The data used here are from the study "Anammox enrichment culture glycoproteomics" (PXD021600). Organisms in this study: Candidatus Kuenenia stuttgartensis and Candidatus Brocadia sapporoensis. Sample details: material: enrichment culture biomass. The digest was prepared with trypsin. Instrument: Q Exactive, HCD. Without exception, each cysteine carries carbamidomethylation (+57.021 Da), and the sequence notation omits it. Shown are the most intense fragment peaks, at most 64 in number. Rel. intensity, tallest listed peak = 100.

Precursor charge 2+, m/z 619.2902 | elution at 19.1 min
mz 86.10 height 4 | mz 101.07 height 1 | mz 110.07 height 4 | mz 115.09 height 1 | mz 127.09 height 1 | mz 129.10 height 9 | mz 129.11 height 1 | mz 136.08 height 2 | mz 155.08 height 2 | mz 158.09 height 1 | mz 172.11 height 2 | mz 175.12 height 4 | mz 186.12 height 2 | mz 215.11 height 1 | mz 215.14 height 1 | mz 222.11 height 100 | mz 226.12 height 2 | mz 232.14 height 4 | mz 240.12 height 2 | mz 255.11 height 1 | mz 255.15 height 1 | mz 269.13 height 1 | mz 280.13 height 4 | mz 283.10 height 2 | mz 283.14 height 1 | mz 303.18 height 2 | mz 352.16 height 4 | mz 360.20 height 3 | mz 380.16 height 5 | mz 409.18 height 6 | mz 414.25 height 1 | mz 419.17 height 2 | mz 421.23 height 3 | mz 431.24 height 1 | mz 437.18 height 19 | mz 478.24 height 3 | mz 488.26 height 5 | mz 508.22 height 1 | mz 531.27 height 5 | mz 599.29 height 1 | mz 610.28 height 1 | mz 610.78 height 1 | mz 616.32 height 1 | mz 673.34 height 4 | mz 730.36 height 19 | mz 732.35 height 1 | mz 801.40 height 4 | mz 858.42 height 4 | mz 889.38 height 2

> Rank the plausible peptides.
(pyro)-QGGGPGAGGQGAGAGR (0.99)

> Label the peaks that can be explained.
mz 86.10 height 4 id none | mz 101.07 height 1 id immonium Q | mz 110.07 height 4 id none | mz 115.09 height 1 id none | mz 127.09 height 1 id none | mz 129.10 height 9 id none | mz 129.11 height 1 id immonium R | mz 136.08 height 2 id none | mz 155.08 height 2 id none | mz 158.09 height 1 id y1-NH3 | mz 172.11 height 2 id none | mz 175.12 height 4 id y1 | mz 186.12 height 2 id none | mz 215.11 height 1 id y2-NH3 | mz 215.14 height 1 id none | mz 222.11 height 100 id none | mz 226.12 height 2 id internal PGA | mz 232.14 height 4 id y2 | mz 240.12 height 2 id none | mz 255.11 height 1 id a4 | mz 255.15 height 1 id none | mz 269.13 height 1 id internal GGGP | mz 280.13 height 4 id none | mz 283.10 height 2 id b4 | mz 283.14 height 1 id internal GPGA | mz 303.18 height 2 id y3 | mz 352.16 height 4 id a5 | mz 360.20 height 3 id y4 | mz 380.16 height 5 id b5 | mz 409.18 height 6 id a6 | mz 414.25 height 1 id none | mz 419.17 height 2 id b6-H2O | mz 421.23 height 3 id none | mz 431.24 height 1 id y5 | mz 437.18 height 19 id b6 | mz 478.24 height 3 id y12++ | mz 488.26 height 5 id y6 | mz 508.22 height 1 id b7 | mz 531.27 height 5 id none | mz 599.29 height 1 id y7-NH3 | mz 610.28 height 1 id prec-H2O++ | mz 610.78 height 1 id prec-NH3++ | mz 616.32 height 1 id y7 | mz 673.34 height 4 id y8 | mz 730.36 height 19 id y9 | mz 732.35 height 1 id none | mz 801.40 height 4 id y10 | mz 858.42 height 4 id y11 | mz 889.38 height 2 id none

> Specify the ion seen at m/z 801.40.
Ion: y10. m/z: 801.40. Corresponds to the last 10 residues (AGGQGAGAGR), charge 1+.

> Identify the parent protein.
Asl1-like glycosyl hydrolase catalytic domain-containing protein (KsCSTR_38890, Q1PUP1, Kuenenia stuttgartiensis), residues 201 to 216; number of other genes with the same peptide: 1.

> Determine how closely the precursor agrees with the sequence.
The m/z calculates to 619.2871, so the error is +5.1 ppm.

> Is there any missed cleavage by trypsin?
Zero.